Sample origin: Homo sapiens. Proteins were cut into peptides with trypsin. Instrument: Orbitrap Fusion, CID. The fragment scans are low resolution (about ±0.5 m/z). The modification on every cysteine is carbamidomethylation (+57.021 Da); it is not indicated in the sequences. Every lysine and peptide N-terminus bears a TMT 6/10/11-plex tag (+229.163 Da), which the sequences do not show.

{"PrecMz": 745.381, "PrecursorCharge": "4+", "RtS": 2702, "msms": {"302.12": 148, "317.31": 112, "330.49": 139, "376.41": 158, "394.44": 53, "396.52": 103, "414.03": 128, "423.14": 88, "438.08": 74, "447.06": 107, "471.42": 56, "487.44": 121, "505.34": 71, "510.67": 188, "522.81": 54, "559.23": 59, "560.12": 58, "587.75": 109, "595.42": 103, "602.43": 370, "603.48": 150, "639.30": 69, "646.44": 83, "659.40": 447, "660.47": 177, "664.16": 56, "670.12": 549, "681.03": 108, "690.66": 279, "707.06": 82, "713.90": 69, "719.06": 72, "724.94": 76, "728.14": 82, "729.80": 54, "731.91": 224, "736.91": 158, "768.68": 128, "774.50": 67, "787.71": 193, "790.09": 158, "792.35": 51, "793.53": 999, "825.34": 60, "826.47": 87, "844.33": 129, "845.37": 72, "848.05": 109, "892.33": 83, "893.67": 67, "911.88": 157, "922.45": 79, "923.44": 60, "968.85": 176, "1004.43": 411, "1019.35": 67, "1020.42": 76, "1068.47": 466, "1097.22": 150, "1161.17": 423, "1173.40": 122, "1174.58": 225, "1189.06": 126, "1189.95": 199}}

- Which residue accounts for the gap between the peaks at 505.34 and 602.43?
  Gap 97.09: proline (P), residue mass 97.05.

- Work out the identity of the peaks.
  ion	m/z
y1	376.41
y2	505.34
y3	602.43
y4	659.40
y4 2+	330.49
y5	787.71
y5 2+	394.44
y6	844.33
b3	595.42
b5 2+	396.52
b6 2+	447.06
b9 2+	639.30
b12 2+	790.09
b14 2+	911.88
b15 2+	968.85
b16 2+	1004.43
b17 2+	1068.47
b20 2+	1189.06
y6-H2O	826.47
y15-H2O 2+	922.45
y3 M+1	603.48
y4 M+1	660.47
y6 M+1	845.37

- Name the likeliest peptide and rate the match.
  {"EHVPVTPQCTLSDQNAQGQGPEK": 0.99}

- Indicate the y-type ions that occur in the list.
  y1, y2, y3, y4, y5 and y6.